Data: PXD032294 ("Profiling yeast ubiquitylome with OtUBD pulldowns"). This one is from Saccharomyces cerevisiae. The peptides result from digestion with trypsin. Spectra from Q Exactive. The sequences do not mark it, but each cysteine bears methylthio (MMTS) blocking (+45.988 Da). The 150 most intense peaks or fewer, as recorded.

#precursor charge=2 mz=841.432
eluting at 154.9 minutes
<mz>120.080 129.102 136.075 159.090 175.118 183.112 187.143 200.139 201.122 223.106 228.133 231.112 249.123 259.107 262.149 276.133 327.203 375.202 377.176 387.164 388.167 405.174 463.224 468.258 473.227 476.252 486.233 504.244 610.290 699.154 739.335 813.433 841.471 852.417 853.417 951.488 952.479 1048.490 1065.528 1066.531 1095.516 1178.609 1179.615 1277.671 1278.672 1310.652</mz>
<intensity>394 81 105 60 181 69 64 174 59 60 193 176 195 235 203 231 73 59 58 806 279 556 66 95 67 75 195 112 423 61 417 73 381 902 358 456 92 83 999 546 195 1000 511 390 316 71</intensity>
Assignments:
175.118  y1
262.149  y2
463.224  y4
610.290  y5
739.335  y6
852.417  y7
951.488  y8
476.252  y8^2
1065.528  y9
1178.609  y10
1277.671  y11
405.174  b3
504.244  b4
1048.490  y9-NH3
259.107  b2-H2O
387.164  b3-H2O
486.233  b4-H2O
249.123  a2
377.176  a3
200.139  int(QV-CO)
228.133  int(QV)
276.133  int(FQ)
327.203  int(VLN)
375.202  int(FQV)
120.080  immonium F
388.167  b3-H2O isotope
853.417  y7 isotope
1066.531  y9 isotope
1179.615  y10 isotope
1278.672  y11 isotope
Top candidate: EFQVLNVLEFNSSR
Confidence in the match: confident
Formula: C75H116N20O24 | Calculated monoisotopic mass: 1680.8471 Da | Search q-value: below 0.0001 | From protein: Phospholipid-transporting ATPase DNF2 (DNF2, Q12675) | Residues: 878-891 | Species: Saccharomyces cerevisiae | Precursor neutral mass: 1680.849 Da | Order not shown by the fragments: E1-Q3, N11-S12